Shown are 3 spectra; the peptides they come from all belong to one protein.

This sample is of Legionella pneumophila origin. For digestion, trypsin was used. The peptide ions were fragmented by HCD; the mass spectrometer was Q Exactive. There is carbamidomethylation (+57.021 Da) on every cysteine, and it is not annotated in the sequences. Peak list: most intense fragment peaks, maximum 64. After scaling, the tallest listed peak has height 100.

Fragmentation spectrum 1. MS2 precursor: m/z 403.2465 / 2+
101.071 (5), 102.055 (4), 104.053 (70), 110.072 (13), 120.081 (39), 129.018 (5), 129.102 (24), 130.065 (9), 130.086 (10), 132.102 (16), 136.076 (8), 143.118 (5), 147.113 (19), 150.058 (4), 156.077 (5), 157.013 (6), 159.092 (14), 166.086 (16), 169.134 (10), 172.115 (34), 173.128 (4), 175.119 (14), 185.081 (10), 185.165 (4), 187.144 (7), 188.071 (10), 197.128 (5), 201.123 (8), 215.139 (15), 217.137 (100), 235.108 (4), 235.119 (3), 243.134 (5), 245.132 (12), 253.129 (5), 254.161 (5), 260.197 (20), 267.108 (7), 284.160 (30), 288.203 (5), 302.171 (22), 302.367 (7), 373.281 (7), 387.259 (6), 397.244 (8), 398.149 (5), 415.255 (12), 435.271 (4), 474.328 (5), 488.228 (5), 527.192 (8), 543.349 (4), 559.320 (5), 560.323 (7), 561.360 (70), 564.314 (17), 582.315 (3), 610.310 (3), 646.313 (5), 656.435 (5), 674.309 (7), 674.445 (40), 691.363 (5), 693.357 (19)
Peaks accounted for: [(147.113, "y1 +K"), (260.197, "y2 +I"), (373.281, "y3 +L"), (474.328, "y4 +T"), (561.360, "y5 +S"), (674.445, "y6 +L"), (245.132, "b2 +ML"), (129.102, "y1-18"), (130.086, "y1-17"), (543.349, "y5-18"), (656.435, "y6-18"), (217.137, "a2"), (173.128, "internal LS-28"), (187.144, "internal TL-28"), (197.128, "internal TL-18"), (201.123, "internal LS"), (215.139, "internal TL"), (284.160, "internal LST-18"), (302.171, "internal LST"), (415.255, "internal LSTL"), (104.053, "Imm-M")]
Sequence: MLSTLIK (confidence 0.99)

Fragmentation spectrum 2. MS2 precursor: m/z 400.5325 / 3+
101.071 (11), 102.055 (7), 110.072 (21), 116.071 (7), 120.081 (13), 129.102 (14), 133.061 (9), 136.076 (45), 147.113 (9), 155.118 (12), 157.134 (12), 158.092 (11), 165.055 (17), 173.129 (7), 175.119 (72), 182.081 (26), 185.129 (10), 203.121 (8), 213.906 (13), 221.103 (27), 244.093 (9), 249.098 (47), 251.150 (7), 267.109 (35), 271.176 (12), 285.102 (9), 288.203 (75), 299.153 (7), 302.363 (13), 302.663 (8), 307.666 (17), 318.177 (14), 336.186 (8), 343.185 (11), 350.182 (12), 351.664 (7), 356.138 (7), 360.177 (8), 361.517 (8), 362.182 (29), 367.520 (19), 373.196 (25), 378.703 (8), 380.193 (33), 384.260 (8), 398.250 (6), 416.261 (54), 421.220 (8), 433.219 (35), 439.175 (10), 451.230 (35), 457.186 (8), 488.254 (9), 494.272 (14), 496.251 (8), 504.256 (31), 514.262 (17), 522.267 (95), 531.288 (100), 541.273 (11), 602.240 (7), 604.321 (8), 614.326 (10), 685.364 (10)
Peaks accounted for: [(175.119, "y1 +R"), (288.203, "y2 +L"), (416.261, "y3 +Q"), (531.288, "y4 +D"), (267.109, "b2 +EH"), (380.193, "b3 +L"), (451.230, "b4 +A"), (522.267, "b5 +A"), (158.092, "y1-17"), (271.176, "y2-17"), (398.250, "y3-18"), (514.262, "y4-17"), (614.326, "y5-64"), (685.364, "y6-64"), (249.098, "b2-18"), (362.182, "b3-18"), (433.219, "b4-18"), (504.256, "b5-18"), (102.055, "a1"), (494.272, "a5"), (157.134, "internal LA-28"), (185.129, "internal LA"), (244.093, "internal DQ"), (251.150, "internal HL"), (101.071, "Imm-Q"), (110.072, "Imm-H")]
Sequence: EHLAAM[+15.9949]DQLR (confidence 0.99)

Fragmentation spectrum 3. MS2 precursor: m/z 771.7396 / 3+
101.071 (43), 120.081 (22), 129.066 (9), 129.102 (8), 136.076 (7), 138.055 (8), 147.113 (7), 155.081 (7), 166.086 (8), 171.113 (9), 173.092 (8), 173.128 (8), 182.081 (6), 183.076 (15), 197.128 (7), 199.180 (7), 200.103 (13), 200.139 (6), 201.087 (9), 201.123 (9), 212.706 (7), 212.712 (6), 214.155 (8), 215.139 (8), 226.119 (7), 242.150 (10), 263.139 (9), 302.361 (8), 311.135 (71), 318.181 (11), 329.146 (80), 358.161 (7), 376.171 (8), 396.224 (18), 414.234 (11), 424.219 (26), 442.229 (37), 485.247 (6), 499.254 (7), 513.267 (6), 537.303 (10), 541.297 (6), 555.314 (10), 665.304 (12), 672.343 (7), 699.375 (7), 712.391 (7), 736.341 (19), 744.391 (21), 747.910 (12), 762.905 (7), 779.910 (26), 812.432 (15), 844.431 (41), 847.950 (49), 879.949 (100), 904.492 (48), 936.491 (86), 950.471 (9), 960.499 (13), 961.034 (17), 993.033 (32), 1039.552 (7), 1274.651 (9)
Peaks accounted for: [(665.304, "y6"), (736.341, "y7 +A"), (950.471, "y9 +TI"), (1274.651, "y13"), (744.391, "y15^2+ +GR"), (779.910, "y16^2+ +A"), (844.431, "y17^2+ +E"), (879.949, "y18^2+ +A"), (936.491, "y19^2+ +I"), (993.033, "y20^2+ +I"), (201.087, "b2 +EA"), (329.146, "b3 +Q"), (442.229, "b4 +I"), (555.314, "b5 +I"), (1039.552, "b10"), (672.343, "y7-64"), (712.391, "y15-64^2+"), (747.910, "y16-64^2+"), (812.432, "y17-64^2+"), (847.950, "y18-64^2+"), (904.492, "y19-64^2+"), (961.034, "y20-64^2+"), (183.076, "b2-18"), (311.135, "b3-18"), (424.219, "b4-18"), (537.303, "b5-18"), (173.092, "a2"), (414.234, "a4"), (129.066, "internal AG"), (155.081, "internal PG"), (171.113, "internal AV"), (173.128, "internal VT-28"), (197.128, "internal TI-18"), (200.103, "internal AQ"), (201.123, "internal VT"), (214.155, "internal QI-28"), (215.139, "internal TI"), (226.119, "internal PGA"), (242.150, "internal QI"), (101.071, "Imm-Q")]
Sequence: EAQIIAEAGRPGAVTIATNM[+15.9949]AGR (confidence 0.99)

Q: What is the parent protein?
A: Protein translocase subunit SecA (secA, Q5ZVH7).

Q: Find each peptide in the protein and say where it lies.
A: MLSTLIK (1-7), EAQIIAEAGRPGAVTIATNMAGR (482-504), EHLAAMDQLR (773-782).

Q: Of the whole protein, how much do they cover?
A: Sequence coverage: 40/896 residues, 4%.